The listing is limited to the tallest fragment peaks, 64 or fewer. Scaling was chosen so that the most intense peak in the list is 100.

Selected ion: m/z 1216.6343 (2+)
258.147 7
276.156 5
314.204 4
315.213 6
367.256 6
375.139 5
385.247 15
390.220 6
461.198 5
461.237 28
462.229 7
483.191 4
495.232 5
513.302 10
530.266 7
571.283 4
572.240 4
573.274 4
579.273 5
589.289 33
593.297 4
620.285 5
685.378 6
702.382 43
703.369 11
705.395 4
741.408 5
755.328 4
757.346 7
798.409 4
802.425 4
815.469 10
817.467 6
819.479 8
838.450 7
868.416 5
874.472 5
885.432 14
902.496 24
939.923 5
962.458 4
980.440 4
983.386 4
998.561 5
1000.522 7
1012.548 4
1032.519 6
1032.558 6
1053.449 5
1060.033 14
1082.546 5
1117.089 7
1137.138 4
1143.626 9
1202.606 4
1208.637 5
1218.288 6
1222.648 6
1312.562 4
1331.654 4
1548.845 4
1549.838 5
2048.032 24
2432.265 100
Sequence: SILAQEEQIYQLQSVLQANEK (90%)
Elemental formula: C106H174N28O37; Theoretical neutral mass: 2431.2595 Da; Precursor mass error: -2.2 ppm; Matched intensity: 49%
Identified fragments: 258.147 [y2-H2O], 276.156 [y2], 314.204 [b3], 385.247 [b4], 461.237 [y4], 513.302 [b5], 571.283 [y5-H2O], 589.289 [y5], 702.382 [y6], 1012.548 [b9], 1060.033 [y18^2], 2048.032 [y17], 2432.265 [p]

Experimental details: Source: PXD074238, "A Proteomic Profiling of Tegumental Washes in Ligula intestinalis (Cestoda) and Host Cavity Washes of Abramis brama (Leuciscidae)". Recorded for this sample: extract: PBS wash with protease inhibitors. Cleavage enzyme: trypsin. Measured on timsTOF Pro.